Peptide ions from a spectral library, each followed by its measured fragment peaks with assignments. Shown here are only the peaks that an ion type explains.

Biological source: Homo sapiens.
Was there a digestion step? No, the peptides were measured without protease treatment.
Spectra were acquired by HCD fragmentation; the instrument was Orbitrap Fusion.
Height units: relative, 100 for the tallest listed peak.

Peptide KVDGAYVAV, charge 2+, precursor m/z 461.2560
84.081 41 imm(K-NH3)
118.086 85 y1
136.076 25 imm(Y)
171.113 7 y2-H2O
189.124 63 y2
200.176 8 a2
211.144 4 b2-NH3
244.093 12 int DGA
367.198 11 b7++
402.717 25 b8++
407.157 9 int DGAY
443.262 5 a5
471.257 13 b5
606.326 8 a6
634.320 49 b6
705.391 9 a7
733.389 100 b7
804.425 81 b8
Confidence: high

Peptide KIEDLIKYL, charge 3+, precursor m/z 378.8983
84.045 2 imm(E-H2O)
84.081 74 imm(K-NH3)
86.097 100 imm(L/I)
88.040 5 imm(D)
101.108 4 a1
102.056 2 imm(E)
132.103 5 y1
136.077 22 imm(Y)
214.194 3 a2
224.178 3 b2-H2O
225.162 3 b2-NH3
242.189 16 b2
245.080 2 int ED
268.679 7 y4++
292.169 4 int KY
295.169 9 y2
325.224 3 y5++
353.223 3 b3-H2O
358.165 5 int IED
371.233 7 b3
405.255 7 y3-H2O
423.265 36 y3
468.251 5 b4-H2O
469.236 2 b4-NH3
486.262 60 b4
493.296 7 b8-H2O++
502.301 9 b8++
536.351 32 y4
571.353 4 a5
581.336 4 b5-H2O
599.348 26 b5
712.432 3 b6
840.529 3 b7
Confidence: high

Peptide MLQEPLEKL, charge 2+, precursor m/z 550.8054
84.044 19 imm(E-H2O)
84.081 35 imm(K-NH3)
86.096 69 imm(L/I)
101.071 26 imm(Q)
102.055 6 imm(E)
104.053 47 imm(M)
132.102 14 y1
183.149 19 int PL-CO
211.144 14 int PL
217.137 100 a2
230.114 6 int QE-CO
240.098 7 int QE-H2O
240.134 28 int EK-H2O
242.150 7 int LQ
245.132 30 b2
258.109 12 int QE
258.145 7 int EK
260.197 27 y2
300.192 5 y5++
340.187 26 int EPL
371.229 7 y3-H2O
373.191 17 b3
389.240 10 y3
419.737 6 y7-H2O++
428.743 16 y7++
468.282 12 int PLEK
502.234 13 b4
541.796 7 parent-H2O++
599.378 60 y5
710.409 13 y6-H2O
728.419 25 y6
838.467 10 y7-H2O
839.453 23 y7-NH3
841.413 15 b7
856.478 52 y7
969.562 14 y8
Confidence: high

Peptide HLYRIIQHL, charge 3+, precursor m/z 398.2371
86.096 40 imm(L/I)
101.071 3 imm(Q)
110.071 100 imm(H)
132.102 19 y1
136.075 13 imm(Y)
223.155 13 a2
251.150 11 b2
269.161 7 y2
285.661 10 b4++
320.172 3 int YR
342.202 4 b5++
392.229 3 parent-H2O+++
392.565 7 parent-NH3+++
433.256 5 int LYR
462.775 12 b7++
471.779 4 y7++
522.796 13 b8-NH3++
528.323 6 y8++
531.305 13 b8++
546.341 3 int LYRI
553.289 2 b4-NH3
570.316 4 b4
683.400 3 b5
768.490 3 a6
796.484 5 b6
896.548 3 a7
924.541 8 b7
Confidence: high

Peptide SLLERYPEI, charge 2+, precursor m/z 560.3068
84.044 11 imm(E-H2O)
86.096 100 imm(L/I)
102.055 13 imm(E)
132.102 48 y1
136.076 12 imm(Y)
173.129 52 a2
201.124 24 b2
227.103 5 int PE
243.134 39 y2-H2O
261.145 14 y2
314.208 4 b3
358.198 10 y3
399.233 4 int LER
460.249 8 y7++
494.761 6 b8++
599.353 8 b5
677.362 6 y5
762.414 13 b6
788.394 10 y6-H2O
806.404 24 y6
919.489 47 y7
Confidence: high